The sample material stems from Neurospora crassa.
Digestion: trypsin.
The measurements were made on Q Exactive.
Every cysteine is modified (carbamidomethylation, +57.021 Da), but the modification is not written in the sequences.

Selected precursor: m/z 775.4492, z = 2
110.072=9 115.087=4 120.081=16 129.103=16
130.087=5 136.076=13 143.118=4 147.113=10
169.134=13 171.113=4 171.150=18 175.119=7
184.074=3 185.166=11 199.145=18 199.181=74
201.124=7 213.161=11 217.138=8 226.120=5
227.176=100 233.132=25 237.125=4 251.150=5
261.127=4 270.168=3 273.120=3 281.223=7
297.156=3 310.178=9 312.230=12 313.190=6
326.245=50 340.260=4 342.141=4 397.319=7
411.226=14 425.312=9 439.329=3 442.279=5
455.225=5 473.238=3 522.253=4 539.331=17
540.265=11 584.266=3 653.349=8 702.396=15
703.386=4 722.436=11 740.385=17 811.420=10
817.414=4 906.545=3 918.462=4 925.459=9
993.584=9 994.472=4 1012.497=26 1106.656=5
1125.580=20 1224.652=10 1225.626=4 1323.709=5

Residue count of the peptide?
Residue count: 14.

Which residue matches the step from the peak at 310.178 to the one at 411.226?
Peak-to-peak difference 101.048; matches threonine (T), residue mass 101.048.

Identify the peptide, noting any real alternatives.
#1 LIVVLSNASLETYK [confident]

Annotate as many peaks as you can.
129.103 = y1-H2O | 130.087 = y1-NH3 | 136.076 = immonium Y | 147.113 = y1 | 171.150 = int(VV-CO) | 185.166 = int(IV-CO) | 199.145 = int(VV) | 199.181 = a2 | 201.124 = int(LS) | 213.161 = int(IV) | 227.176 = b2 | 273.120 = int(SNA) | 310.178 = y2 | 312.230 = int(IVV) | 326.245 = b3 | 397.319 = a4 | 411.226 = y3 | 425.312 = b4 | 522.253 = y4-H2O | 540.265 = y4 | 653.349 = y5 | 722.436 = b7-NH3 | 740.385 = y6 | 811.420 = y7 | 925.459 = y8 | 994.472 = y9-H2O | 1012.497 = y9 | 1125.580 = y10 | 1224.652 = y11 | 1323.709 = y12

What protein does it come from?
Nucleolar essential protein 1 (NCU02428, V5IKE3), residues 48 to 61.

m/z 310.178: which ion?
It is y2 at m/z 310.178: the last 2 residues (YK), charge 1+.